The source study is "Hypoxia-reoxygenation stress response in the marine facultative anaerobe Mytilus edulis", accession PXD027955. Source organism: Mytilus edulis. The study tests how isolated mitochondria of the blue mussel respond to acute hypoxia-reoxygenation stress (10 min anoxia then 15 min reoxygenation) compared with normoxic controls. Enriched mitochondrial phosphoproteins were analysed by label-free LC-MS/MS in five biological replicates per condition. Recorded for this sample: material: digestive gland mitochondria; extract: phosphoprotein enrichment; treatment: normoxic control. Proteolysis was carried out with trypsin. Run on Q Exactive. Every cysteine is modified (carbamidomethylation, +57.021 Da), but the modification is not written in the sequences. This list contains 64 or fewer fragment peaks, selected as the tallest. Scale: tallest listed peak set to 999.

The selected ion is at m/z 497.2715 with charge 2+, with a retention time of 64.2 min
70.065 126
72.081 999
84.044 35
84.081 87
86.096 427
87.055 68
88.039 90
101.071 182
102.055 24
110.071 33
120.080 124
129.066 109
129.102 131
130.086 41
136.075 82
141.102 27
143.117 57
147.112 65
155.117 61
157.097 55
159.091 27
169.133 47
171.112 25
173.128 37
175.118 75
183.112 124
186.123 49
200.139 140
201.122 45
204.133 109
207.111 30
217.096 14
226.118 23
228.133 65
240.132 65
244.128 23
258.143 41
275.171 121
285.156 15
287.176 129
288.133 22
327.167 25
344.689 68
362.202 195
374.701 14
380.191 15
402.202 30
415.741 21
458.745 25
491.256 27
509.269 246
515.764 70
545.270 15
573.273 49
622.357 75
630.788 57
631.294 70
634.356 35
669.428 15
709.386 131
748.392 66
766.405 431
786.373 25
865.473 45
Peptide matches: {"GAVGSIFSAGK": 0.99}
Modified residues: none | Elemental formula: C44H72N12O14 | Mass error: -0.7 ppm | Share of listed intensity explained: 75% | Backbone bonds with an ion: 9 of 10 | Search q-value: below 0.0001 | Neutral mass: 992.528 Da | Residues whose order the peaks leave open: G1-A2
Fragment matches:
- imm V, 72.081
- imm K-NH3, 84.081
- imm L/I, 86.096
- a2, 101.071
- imm F, 120.080
- b2, 129.066
- y1-H2O, 129.102
- y1-NH3, 130.086
- int AV-CO, 143.117
- y1, 147.112
- int VG, 157.097
- int AV, 171.112
- int SI-CO, 173.128
- int SI-H2O, 183.112
- y2-H2O, 186.123
- a3, 200.139
- int SI, 201.122
- y2, 204.133
- int VGS-H2O, 226.118
- b3, 228.133
- int VGS, 244.128
- y3-NH3, 258.143
- y3, 275.171
- b4, 285.156
- y4, 362.202
- y8-H2O²⁺, 374.701
- y5-H2O, 491.256
- y5, 509.269
- y6, 622.357
- y7, 709.386
- y8-H2O, 748.392
- y8, 766.405
- y9, 865.473